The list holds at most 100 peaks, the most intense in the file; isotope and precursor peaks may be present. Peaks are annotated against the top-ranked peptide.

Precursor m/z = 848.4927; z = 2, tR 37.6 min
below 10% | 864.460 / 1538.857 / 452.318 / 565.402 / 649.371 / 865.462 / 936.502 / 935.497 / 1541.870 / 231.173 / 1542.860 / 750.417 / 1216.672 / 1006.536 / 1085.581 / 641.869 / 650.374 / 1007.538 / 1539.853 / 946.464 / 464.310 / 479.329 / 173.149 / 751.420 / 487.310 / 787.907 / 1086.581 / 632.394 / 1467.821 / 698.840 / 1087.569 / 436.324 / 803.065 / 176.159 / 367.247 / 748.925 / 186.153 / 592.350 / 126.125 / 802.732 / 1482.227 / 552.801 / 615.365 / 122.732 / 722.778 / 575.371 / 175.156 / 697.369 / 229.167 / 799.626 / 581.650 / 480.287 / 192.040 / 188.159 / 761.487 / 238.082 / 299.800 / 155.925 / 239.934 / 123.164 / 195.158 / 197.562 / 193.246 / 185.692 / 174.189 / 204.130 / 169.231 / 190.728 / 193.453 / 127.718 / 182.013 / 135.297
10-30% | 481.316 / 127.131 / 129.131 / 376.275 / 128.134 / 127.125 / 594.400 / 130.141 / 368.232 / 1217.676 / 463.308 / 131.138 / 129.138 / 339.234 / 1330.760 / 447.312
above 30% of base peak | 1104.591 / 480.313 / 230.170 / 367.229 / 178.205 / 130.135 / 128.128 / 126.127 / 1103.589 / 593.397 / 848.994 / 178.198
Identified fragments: y1 +K(+229.16) = 376.275, y2 +S = 463.308, y3 +E = 592.350, y4 +G = 649.371, y5 +T = 750.417, y6 +N = 864.460, y7 +A = 935.497, y8 +A = 1006.536, y9 +P = 1103.589, y10 +I = 1216.672, b1 +(+229.16)-H = 367.229, b2 +L = 480.313, b3 +I = 593.397, b5 +PA = 761.487, y9-18 = 1085.581, a1 = 339.234, a2 = 452.318, a3 = 565.402, whole tag = 230.170, reporter ion = 126.125, reporter ion = 126.127, reporter ion = 127.125, reporter ion = 127.131, reporter ion = 128.128, reporter ion = 128.134, reporter ion = 129.131, reporter ion = 129.138, reporter ion = 130.135, reporter ion = 130.141, reporter ion = 131.138, whole tag M+1 = 231.173, b1 M+1 = 368.232, y2 M+1 = 464.310, b2 M+1 = 481.316, b3 M+1 = 594.400, y4 M+1 = 650.374, y5 M+1 = 751.420, y6 M+1 = 865.462, y7 M+1 = 936.502, y8 M+1 = 1007.538, y9-18 M+1 = 1086.581
Likeliest peptide: (+229.16)-HLIPAANTGESK(+229.16) (99%)
Modified residues: a TMT 6/10/11-plex tag on the N-terminus and a TMT 6/10/11-plex tag on K12 | Calculated mass: 1694.9721 Da | Error: -0.7 ppm | Explained intensity: 66% | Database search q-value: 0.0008 | Protein match: 14-3-3 protein epsilon (Ywhae, P62259) | Residues: 107-118 | Species: Mus musculus | Neutral mass: 1694.971 Da | Residues whose order the peaks leave open: none

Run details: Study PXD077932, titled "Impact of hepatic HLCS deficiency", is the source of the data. Taxon: Mus musculus. Recorded for this sample: run type: fraction series; material: liver; genotype: Hlcs floxed; time: 24 h fasted; tmt mix: eGFP-injected control and iCre-injected Hlcs liver knockout; fraction: 7. Proteolytic enzyme: trypsin. Setup: Orbitrap Fusion Lumos, HCD.